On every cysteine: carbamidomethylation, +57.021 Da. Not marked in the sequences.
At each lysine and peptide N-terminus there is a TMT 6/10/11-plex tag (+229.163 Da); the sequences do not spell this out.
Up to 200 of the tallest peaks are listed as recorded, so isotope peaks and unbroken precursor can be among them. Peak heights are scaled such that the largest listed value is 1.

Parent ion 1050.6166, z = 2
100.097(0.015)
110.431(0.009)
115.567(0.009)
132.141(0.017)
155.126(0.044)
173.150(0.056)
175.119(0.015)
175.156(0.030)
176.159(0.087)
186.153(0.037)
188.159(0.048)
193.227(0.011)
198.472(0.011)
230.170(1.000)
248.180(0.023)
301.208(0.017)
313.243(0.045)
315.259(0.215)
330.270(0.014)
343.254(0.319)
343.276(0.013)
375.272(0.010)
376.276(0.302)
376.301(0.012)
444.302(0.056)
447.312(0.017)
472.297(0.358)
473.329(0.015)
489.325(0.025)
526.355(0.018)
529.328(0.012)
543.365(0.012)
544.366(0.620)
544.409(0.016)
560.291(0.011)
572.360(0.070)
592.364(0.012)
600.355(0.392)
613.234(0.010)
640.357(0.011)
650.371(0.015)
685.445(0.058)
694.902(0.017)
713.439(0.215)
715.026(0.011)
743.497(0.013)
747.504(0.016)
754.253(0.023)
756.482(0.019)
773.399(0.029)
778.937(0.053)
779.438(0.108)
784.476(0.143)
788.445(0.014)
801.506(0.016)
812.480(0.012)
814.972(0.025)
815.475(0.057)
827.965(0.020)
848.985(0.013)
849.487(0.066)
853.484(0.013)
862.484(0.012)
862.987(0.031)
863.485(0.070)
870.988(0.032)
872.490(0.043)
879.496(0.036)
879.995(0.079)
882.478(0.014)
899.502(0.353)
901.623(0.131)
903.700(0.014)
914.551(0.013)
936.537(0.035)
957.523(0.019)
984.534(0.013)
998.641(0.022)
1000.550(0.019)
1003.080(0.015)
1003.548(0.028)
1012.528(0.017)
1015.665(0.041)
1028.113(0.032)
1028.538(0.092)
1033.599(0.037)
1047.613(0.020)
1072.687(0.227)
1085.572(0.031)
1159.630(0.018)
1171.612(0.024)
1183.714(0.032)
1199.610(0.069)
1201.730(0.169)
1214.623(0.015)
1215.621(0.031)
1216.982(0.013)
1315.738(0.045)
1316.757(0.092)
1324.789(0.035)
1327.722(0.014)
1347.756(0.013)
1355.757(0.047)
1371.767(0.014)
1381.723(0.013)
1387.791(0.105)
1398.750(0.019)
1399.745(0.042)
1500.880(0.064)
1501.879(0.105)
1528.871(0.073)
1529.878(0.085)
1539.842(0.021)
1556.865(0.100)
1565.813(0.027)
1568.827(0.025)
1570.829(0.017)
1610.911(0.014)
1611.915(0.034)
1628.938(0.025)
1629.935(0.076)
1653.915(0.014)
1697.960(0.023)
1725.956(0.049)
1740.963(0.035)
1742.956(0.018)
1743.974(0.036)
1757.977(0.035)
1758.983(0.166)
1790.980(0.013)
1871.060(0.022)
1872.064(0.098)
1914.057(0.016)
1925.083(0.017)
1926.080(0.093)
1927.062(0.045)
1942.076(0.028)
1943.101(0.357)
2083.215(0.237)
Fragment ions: [(230.170, "tag ion"), (315.259, "a_1"), (343.254, "b_1"), (376.276, "y_1"), (444.302, "a_2"), (447.312, "y_2"), (472.297, "b_2"), (526.355, "y_3-H2O"), (529.328, "int GNK"), (544.366, "y_3"), (572.360, "a_3"), (592.364, "y_7-H2O^2+"), (600.355, "b_3"), (650.371, "y_8-NH3^2+"), (685.445, "a_4"), (713.439, "b_4"), (756.482, "a_5"), (778.937, "b_10^2+"), (784.476, "b_5"), (814.972, "y_11^2+"), (862.987, "b_12^2+"), (870.988, "y_12-NH3^2+"), (879.496, "y_12^2+"), (882.478, "b_6-NH3"), (899.502, "b_6"), (901.623, "y_4"), (998.641, "y_5-NH3"), (1000.550, "a_7"), (1015.665, "y_5"), (1028.538, "b_7"), (1072.687, "y_6"), (1085.572, "b_8"), (1171.612, "a_9"), (1183.714, "y_7-H2O"), (1199.610, "b_9"), (1201.730, "y_7"), (1316.757, "y_8"), (1387.791, "y_9"), (1500.880, "y_10"), (1501.879, "y_10 13C"), (1528.871, "a_10"), (1529.878, "a_10 13C"), (1539.842, "b_10-NH3"), (1556.865, "b_10"), (1611.915, "y_11-NH3"), (1628.938, "y_11"), (1653.915, "b_11"), (1740.963, "y_12-NH3"), (1757.977, "y_12")]
Proposed peptide: IEQLADEGNKPAK - firm
Theoretical neutral mass: 2099.2195 Da | Precursor error: -0.4 ppm | Share of listed intensity explained: 65% | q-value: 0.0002 | Measured neutral mass: 2099.219 Da

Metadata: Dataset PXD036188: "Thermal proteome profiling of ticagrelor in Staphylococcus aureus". The sample derives from Staphylococcus aureus. Sample conditions: tmt mix: ticagrelor doses and temperatures (2D thermal proteome profiling). The peptides come from proteins digested with trypsin. Spectra were acquired on Q Exactive.